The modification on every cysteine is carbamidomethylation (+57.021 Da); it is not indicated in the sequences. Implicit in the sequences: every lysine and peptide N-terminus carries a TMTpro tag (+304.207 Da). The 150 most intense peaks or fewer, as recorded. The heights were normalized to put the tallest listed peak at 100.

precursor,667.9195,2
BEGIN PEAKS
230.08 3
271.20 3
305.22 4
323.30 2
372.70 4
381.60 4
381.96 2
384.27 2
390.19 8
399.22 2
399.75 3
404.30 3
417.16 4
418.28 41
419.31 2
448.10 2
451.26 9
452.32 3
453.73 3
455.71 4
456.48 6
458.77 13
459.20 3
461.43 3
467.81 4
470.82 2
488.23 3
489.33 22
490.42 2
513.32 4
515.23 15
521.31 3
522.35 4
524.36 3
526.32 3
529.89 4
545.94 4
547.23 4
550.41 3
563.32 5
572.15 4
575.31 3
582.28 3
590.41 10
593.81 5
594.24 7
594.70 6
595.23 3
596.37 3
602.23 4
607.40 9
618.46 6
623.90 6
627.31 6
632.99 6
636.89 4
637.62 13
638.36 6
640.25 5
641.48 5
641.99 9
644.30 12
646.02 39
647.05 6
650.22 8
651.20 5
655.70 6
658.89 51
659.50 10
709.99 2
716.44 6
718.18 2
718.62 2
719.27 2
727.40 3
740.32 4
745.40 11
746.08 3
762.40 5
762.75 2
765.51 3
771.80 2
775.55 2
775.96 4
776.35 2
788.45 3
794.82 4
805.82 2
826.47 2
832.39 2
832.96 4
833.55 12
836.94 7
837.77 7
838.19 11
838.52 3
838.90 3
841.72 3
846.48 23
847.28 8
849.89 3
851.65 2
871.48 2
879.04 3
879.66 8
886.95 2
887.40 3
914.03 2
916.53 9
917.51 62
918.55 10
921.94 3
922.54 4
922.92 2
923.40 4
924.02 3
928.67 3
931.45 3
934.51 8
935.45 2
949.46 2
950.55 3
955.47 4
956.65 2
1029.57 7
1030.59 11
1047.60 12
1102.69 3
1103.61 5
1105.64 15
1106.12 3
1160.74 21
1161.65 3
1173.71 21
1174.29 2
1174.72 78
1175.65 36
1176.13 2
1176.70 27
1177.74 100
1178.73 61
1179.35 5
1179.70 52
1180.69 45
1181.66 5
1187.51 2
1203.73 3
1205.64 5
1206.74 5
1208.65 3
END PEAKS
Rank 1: LATTAATLLR [almost certain, 99%]
Mods: only the fixed ones
Precursor error: -0.7 ppm
Share of listed intensity explained: 26%
Bond coverage: 9 of 9
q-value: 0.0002
Assignments: 271.20: y2-NH3; 384.27: y3-NH3; 390.19: a1; 418.28: b1; 419.31: b1 isotope; 489.33: b2; 490.42: b2 isotope; 590.41: b3; 644.30: y6; 658.89: prec-H2O 2+; 727.40: y7-H2O; 745.40: y7; 762.40: b5; 833.55: b6; 846.48: y8; 916.53: b7-H2O; 917.51: y9; 918.55: y9 isotope; 934.51: b7; 935.45: b7 isotope; 1029.57: b8-H2O; 1047.60: b8; 1160.74: b9; 1161.65: b9 isotope

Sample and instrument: The origin of the sample is Streptomyces formicae. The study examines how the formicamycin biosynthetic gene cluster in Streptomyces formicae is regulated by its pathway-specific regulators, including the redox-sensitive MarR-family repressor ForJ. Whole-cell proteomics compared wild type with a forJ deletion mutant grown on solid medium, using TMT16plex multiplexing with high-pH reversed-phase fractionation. Experimental condition: material: whole-cell biomass; medium: SFM agar; time: 5 days growth. Proteolysis was carried out with trypsin. Mass spectrometer Orbitrap Eclipse, fragmentation CID. Fragments were measured at unit resolution, so match them within 0.5 m/z.